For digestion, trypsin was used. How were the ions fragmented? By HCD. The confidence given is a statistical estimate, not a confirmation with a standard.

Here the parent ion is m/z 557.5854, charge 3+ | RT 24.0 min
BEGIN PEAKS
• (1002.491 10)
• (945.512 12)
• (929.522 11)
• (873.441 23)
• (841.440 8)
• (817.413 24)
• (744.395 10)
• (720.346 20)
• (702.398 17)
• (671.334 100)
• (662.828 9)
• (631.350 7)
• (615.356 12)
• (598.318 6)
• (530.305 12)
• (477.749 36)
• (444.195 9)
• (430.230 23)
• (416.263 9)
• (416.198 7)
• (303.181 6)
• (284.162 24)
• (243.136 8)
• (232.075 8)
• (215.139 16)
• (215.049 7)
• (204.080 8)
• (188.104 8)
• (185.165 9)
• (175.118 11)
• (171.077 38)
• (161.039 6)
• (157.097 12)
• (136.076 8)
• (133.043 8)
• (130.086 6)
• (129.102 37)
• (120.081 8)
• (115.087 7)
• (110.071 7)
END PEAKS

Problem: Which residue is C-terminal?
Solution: Arginine, written R.

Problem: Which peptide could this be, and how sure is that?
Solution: AC[Carbamidomethyl]DESYKDATNIQR (confident, 99%)

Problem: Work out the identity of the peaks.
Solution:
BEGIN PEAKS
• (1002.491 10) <?>
• (945.512 12) <y8>
• (929.522 11) <?>
• (873.441 23) <?>
• (841.440 8) <?>
• (817.413 24) <y7>
• (744.395 10) <?>
• (720.346 20) <y12++>
• (702.398 17) <y6>
• (671.334 100) <?>
• (662.828 9) <y11++>
• (631.350 7) <y5>
• (615.356 12) <?>
• (598.318 6) <y10++>
• (530.305 12) <y4>
• (477.749 36) <?>
• (444.195 9) <?>
• (430.230 23) <?>
• (416.263 9) <y3>
• (416.198 7) <?>
• (303.181 6) <y2>
• (284.162 24) <?>
• (243.136 8) <?>
• (232.075 8) <b2>
• (215.139 16) <?>
• (215.049 7) <?>
• (204.080 8) <a2>
• (188.104 8) <?>
• (185.165 9) <?>
• (175.118 11) <y1>
• (171.077 38) <?>
• (161.039 6) <?>
• (157.097 12) <?>
• (136.076 8) <immonium Y>
• (133.043 8) <immonium C(cam)>
• (130.086 6) <?>
• (129.102 37) <?>
• (120.081 8) <?>
• (115.087 7) <?>
• (110.071 7) <?>
END PEAKS

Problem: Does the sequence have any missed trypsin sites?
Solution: 1; cleavage was missed after K7.

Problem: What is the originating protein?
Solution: Spectrin alpha chain, erythrocytic 1 (SPTA1, P02549), residues 1523 to 1536.